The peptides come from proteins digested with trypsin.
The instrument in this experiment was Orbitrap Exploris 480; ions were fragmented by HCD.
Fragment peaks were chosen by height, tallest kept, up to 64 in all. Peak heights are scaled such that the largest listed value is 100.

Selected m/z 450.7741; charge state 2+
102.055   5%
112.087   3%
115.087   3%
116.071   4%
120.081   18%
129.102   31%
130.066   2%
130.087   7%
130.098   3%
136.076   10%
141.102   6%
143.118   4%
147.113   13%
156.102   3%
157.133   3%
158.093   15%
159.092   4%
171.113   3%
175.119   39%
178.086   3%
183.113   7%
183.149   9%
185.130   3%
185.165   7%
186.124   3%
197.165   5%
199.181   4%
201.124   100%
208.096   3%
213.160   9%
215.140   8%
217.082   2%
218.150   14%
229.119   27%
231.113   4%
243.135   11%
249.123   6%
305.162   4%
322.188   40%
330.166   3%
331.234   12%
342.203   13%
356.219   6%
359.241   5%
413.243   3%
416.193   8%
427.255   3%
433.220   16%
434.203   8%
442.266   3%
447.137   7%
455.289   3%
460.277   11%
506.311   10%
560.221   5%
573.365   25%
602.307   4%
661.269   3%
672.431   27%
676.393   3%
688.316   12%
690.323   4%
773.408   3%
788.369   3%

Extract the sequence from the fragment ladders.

The precursor ion at m/z 450.7741 carries charge 2+, so its neutral mass is 899.534 Da.

From the C-terminus, the y series, with water plus one proton (19.018) as its origin:
y1 147.113: +128.095 = K
y2 218.150: +71.037 = A
y3 331.234: +113.084 = L/I
y4 460.277: +129.043 = E
y5 573.365: +113.088 = L/I
y6 672.431: +99.066 = V
From the last y ion to the whole peptide (MH+): 228.11 = a gap consistent with D + L/I, or E + V, or M + P

Partial sequence: (228.11 Da)VLELAK. L stands for leucine or isoleucine, which have the same mass.

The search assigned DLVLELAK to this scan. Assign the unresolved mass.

Gap 228.11 -> DL (228.111)
The peptide's calculated mass is 899.533 Da.

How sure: very strong
Peak annotations:
102.055,immonium E
129.102,y1-H2O
130.087,y1-NH3
147.113,y1
201.124,a2
218.150,y2
229.119,b2
331.234,y3
342.203,VLE internal
356.219,LEL internal
427.255,LELA internal
442.266,precursor-NH3++
455.289,LVLE internal
460.277,y4
573.365,y5
672.431,y6